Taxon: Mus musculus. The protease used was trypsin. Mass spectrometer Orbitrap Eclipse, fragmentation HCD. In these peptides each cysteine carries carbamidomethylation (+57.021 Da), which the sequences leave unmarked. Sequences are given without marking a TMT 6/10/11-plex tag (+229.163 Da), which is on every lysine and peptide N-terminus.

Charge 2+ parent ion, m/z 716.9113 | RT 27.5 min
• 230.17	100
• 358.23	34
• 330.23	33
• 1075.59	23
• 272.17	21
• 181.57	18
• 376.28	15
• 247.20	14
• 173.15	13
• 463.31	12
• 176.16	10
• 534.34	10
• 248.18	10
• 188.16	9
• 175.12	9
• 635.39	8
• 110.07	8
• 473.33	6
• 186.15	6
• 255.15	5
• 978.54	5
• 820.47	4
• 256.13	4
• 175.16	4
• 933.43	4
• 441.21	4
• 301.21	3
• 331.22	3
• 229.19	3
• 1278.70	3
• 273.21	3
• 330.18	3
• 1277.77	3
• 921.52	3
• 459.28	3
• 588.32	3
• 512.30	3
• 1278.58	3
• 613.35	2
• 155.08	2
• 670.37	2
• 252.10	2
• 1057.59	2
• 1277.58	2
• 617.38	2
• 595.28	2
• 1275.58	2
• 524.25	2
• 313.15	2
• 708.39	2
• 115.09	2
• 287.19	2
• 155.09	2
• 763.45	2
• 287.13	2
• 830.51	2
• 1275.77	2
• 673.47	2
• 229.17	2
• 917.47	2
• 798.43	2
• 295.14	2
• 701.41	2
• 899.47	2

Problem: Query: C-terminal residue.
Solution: Lysine, written K.

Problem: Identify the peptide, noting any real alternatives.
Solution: QPGTGQTASK
Posterior probability: 0.99

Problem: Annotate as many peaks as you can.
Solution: 376.28 (y1), 463.31 (y2), 534.34 (y3), 635.39 (y4), 763.45 (y5), 820.47 (y6), 921.52 (y7), 978.54 (y8), 1075.59 (y9), 358.23 (b1), 512.30 (b3), 613.35 (b4), 670.37 (b5), 798.43 (b6), 899.47 (b7), 617.38 (y4-H2O), 1057.59 (y9-H2O), 330.23 (a1), 708.39 (parent-NH3^2+), 256.13 (internal PGT), 287.13 (internal TGQ), 313.15 (internal PGTG), 441.21 (internal PGTGQ), 230.17 (intact tag)

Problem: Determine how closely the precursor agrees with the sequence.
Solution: The deviation from the calculated m/z of 716.9116 is -0.5 ppm.